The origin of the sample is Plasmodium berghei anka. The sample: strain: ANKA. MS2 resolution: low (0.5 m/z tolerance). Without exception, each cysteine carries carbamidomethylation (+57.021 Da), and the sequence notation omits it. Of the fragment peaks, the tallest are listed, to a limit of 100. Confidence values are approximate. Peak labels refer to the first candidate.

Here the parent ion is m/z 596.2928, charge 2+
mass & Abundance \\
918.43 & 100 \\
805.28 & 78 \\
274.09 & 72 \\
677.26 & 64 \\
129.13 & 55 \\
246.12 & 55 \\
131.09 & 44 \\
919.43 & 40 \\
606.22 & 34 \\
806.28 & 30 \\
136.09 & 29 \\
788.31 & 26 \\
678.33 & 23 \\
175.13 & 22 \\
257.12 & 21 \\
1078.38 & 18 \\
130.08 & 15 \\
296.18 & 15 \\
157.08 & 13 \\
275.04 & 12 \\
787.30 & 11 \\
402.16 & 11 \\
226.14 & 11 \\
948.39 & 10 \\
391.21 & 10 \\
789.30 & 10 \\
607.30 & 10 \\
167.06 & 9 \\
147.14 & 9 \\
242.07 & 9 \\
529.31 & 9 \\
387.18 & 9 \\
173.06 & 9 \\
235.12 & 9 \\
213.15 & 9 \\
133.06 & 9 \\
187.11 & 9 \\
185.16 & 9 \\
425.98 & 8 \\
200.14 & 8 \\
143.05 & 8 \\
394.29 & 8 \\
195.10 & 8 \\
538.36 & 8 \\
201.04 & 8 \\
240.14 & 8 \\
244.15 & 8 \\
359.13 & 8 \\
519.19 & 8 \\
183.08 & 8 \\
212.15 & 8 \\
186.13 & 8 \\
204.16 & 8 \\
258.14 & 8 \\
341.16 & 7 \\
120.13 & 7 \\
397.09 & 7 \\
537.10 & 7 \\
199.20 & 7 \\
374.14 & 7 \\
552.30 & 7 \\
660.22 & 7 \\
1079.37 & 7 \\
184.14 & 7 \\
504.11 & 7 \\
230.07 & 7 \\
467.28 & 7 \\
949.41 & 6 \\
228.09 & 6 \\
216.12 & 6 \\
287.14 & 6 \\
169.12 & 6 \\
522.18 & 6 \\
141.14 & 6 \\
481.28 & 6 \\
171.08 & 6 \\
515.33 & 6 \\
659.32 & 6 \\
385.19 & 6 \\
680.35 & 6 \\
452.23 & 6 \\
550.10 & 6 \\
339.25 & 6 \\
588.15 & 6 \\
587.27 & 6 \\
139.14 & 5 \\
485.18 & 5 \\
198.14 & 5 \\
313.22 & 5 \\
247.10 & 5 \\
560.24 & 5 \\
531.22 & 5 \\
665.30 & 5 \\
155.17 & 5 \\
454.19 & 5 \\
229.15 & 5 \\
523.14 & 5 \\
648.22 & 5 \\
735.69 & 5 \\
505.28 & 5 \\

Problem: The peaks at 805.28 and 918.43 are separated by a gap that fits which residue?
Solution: Taking the difference yields 113.15, in agreement with leucine or isoleucine (L/I), residue mass 113.08.

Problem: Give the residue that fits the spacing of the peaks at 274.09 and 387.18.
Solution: For a gap of 113.09, the match is leucine or isoleucine (L/I), with residue mass 113.08.

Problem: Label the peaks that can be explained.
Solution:
175.13: y1
391.21: y3
519.19: y4
606.22: y5
677.26: y6
805.28: y7
918.43: y8
1078.38: y9
274.09: b2
387.18: b3
515.33: b4
157.08: y1-H2O
287.14: y2-NH3
374.14: y3-NH3
659.32: y6-H2O
660.22: y6-NH3
787.30: y7-H2O
788.31: y7-NH3
246.12: a2
359.13: a3
587.27: precursor-H2O++
607.30: y5 13C
678.33: y6 13C
789.30: y7-NH3 13C
806.28: y7 13C
919.43: y8 13C
1079.37: y9 13C

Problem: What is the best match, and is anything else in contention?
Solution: ICIQASQSER
Match confidence: firm, 99%

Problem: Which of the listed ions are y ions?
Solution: y1, y3, y4, y5, y6, y7, y8 and y9.

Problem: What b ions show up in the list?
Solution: b2, b3 and b4.

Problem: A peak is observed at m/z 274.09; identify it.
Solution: The signal at m/z 274.09 is annotated b2: the first 2 residues (IC), charge 1+.